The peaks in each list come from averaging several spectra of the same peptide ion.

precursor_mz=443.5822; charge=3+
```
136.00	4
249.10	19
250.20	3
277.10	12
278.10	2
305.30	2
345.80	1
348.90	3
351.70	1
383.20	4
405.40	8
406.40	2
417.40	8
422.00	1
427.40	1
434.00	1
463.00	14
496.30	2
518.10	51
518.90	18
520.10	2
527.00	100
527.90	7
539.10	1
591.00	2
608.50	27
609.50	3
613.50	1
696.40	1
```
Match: LYQDLSLLHAR [almost certain]
Mods: none
Molecular formula: C60H97N17O17
Monoisotopic mass: 1327.7248 Da
Matched intensity: 64%
Taxon: Rattus norvegicus
Residues whose order the peaks leave open: D4-L5, S6-L7, H9-R11
Fragment annotation: immonium Y (136.00) | a2 (249.10) | b2 (277.10) | y6++ (348.90) | y3 (383.20) | b7++ (417.40) | y8++ (463.00) | y4 (496.30) | y9++ (527.00) | y10++ (608.50) | y6 (696.40)

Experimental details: Organism: Rattus norvegicus. The technique used to fragment the peptides was CID. Fragment m/z values are accurate only to about 0.5.